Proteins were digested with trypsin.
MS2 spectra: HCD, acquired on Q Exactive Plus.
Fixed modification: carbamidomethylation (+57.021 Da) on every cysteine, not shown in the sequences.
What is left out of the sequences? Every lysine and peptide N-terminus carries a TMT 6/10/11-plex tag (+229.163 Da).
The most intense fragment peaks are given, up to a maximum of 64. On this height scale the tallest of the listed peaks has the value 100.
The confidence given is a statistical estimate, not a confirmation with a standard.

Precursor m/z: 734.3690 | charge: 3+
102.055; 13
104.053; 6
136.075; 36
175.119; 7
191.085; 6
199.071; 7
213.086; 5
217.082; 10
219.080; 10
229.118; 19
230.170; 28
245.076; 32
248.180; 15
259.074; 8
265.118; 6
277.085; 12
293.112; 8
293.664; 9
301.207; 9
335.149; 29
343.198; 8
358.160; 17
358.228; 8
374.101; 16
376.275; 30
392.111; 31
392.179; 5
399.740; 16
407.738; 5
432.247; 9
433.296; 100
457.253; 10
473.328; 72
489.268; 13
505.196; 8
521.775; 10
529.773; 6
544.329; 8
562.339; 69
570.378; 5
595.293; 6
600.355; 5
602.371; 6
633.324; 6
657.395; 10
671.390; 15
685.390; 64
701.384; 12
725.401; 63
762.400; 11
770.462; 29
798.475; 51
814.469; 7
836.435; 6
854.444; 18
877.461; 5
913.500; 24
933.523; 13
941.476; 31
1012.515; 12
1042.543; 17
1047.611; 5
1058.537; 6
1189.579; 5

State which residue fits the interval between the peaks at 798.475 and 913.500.
The interval measures 115.025 and matches aspartate (D), residue mass 115.027.

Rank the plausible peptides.
1) AMGPVIDEM(+15.99)ASEYEGK [99%]

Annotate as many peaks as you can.
376.275 y_1+, 433.296 y_2+, 562.339 y_3+, 725.401 y_4+, 854.444 y_5+, 941.476 y_6+, 1012.515 y_7+, 301.207 b_1+, 432.247 b_2+, 489.268 b_3+, 685.390 b_5+, 798.475 b_6+, 913.500 b_7+, 1042.543 b_8+, 1189.579 b_9+, 544.329 y_3-H2O+, 836.435 y_5-H2O+, 657.395 a_5+, 191.085 int M(+15.99)A-CO, 199.071 int SE-H2O, 217.082 int SE, 219.080 int M(+15.99)A, 229.118 int ID, 245.076 int DE, 259.074 int EM(+15.99)-H2O, 265.118 int EY-CO, 277.085 int EM(+15.99), 293.112 int EY, 358.160 int IDE, 374.101 int DEM(+15.99)-H2O, 392.111 int DEM(+15.99), 505.196 int IDEM(+15.99), 102.055 imm. E, 104.053 imm. M, 136.075 imm. Y, 230.170 tag ion

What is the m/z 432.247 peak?
The ion at m/z 432.247 is b_2+, corresponding to the first 2 residues (AM), charge 1+.

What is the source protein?
Thioredoxin (trxA, A0A6P1ZII2), residues 35 to 50.

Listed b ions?
b1, b2, b3, b5, b6, b7, b8 and b9.